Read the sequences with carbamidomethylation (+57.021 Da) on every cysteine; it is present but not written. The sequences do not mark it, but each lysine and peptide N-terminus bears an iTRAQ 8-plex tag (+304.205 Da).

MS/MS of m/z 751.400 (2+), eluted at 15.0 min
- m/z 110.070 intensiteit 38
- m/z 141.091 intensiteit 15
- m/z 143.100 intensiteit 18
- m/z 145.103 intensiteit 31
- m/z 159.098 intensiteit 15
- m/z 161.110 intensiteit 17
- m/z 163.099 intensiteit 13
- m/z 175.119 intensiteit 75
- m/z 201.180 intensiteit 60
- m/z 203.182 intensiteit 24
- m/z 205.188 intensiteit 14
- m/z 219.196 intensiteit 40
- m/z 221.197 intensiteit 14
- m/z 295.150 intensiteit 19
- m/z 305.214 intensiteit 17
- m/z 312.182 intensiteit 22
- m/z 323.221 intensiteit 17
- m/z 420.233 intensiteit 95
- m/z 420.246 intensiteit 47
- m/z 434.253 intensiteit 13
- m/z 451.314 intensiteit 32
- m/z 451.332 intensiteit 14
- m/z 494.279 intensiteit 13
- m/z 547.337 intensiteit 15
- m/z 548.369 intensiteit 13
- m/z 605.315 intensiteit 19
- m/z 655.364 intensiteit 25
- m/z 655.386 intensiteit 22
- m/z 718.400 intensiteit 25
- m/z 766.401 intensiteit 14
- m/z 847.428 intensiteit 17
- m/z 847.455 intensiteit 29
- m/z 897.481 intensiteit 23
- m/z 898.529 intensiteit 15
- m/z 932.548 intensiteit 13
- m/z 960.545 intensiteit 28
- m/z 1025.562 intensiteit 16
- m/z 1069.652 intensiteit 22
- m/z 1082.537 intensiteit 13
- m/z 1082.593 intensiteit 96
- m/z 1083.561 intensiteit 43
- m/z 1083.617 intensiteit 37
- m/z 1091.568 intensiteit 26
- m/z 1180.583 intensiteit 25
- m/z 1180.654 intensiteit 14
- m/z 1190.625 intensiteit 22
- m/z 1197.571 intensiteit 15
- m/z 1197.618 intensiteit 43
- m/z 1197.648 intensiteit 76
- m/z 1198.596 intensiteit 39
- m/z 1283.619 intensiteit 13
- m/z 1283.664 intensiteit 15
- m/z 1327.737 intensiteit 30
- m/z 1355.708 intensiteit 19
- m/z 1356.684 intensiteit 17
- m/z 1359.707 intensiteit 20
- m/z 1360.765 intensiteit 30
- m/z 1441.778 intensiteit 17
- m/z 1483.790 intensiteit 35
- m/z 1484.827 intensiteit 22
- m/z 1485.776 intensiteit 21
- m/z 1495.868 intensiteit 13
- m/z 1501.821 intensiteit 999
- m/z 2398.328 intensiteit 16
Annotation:
* 110.070 = imm. H
* 175.119 = y1+
* 295.150 = y2-NH3+
* 305.214 = cleaved tag
* 312.182 = y2+
* 420.233 = b1+
* 605.315 = b3+
* 655.364 = y5+
* 718.400 = b4+
* 766.401 = y6-H2O+
* 847.455 = b5+
* 897.481 = y7+
* 960.545 = b6+
* 1025.562 = y8+
* 1082.593 = y9+
* 1091.568 = b7+
* 1190.625 = b8+
First choice: DGQLELMVHR (prob. 50%); else DGQIELMVHR (prob. 50%)

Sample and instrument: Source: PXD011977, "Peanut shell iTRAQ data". Sampled organism(s): Arachis hypogaea. The sample: run type: fraction series; material: shell; extract: high-pH reversed-phase peptide fraction; itraq channels: mixed treatment conditions. Protease: trypsin. Instrument for these spectra: TripleTOF 5600.